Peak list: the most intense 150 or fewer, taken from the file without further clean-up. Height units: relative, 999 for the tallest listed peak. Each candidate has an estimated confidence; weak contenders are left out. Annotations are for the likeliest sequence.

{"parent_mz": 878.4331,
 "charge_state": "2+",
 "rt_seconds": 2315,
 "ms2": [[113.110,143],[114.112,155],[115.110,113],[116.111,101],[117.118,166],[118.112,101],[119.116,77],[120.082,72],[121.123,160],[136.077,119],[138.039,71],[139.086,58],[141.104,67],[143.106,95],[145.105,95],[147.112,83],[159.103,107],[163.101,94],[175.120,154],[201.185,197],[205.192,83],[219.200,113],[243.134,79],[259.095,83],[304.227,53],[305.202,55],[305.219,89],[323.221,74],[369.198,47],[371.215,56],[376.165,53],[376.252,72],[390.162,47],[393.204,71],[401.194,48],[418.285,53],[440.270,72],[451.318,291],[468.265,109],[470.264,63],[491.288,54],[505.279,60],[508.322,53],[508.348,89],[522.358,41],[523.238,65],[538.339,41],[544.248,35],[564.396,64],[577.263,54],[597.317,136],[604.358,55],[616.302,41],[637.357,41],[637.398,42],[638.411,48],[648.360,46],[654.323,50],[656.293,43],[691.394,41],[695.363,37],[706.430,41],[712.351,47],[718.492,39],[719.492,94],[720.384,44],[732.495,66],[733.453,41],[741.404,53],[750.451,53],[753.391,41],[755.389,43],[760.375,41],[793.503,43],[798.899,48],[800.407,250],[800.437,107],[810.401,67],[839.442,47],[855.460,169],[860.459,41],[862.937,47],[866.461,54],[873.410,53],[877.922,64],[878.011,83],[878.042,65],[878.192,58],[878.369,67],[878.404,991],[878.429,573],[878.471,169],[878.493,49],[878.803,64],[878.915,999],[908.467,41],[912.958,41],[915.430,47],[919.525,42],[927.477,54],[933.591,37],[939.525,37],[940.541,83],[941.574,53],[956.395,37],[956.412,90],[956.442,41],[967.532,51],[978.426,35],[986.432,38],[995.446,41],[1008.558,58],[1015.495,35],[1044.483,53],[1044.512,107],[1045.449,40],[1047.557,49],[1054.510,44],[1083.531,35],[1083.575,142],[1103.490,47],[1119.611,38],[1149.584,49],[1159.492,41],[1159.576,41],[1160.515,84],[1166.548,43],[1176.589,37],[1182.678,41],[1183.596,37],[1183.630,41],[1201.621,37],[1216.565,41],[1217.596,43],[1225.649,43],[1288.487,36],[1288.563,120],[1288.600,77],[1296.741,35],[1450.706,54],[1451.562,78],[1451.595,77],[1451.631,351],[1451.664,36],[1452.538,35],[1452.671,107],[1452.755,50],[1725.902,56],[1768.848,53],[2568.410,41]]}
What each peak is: 175.120 is y_1, 800.407 is y_6, 915.430 is y_7, 1044.483 is y_8, 1159.492 is y_9, 1288.563 is y_10, 597.317 is b_2, 712.351 is b_3, 956.412 is b_5, 1103.490 is b_6, 1216.565 is b_7, 376.165 is y_3-NH3, 523.238 is y_4-NH3, 136.077 is immonium Y, 113.110 is tag reporter, 114.112 is tag reporter, 115.110 is tag reporter, 116.111 is tag reporter, 117.118 is tag reporter, 118.112 is tag reporter, 119.116 is tag reporter
Ranking:
- [+304.2054]-YEDEDFLFSMR (0.99)
PTMs: an iTRAQ 8-plex tag on the N-terminus | Elemental formula: C72[13C]7H114N17[15N]O25S | Precursor error: +22.1 ppm | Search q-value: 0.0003 | Measured neutral mass: 1754.852 Da | Order taken from the database: F8-M10

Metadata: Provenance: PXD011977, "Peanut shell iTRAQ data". Material from Arachis hypogaea was analysed. Sample conditions: run type: fraction series; material: shell; extract: high-pH reversed-phase peptide fraction; itraq channels: mixed treatment conditions. Proteolysis was carried out with trypsin. Data acquired on TripleTOF 5600.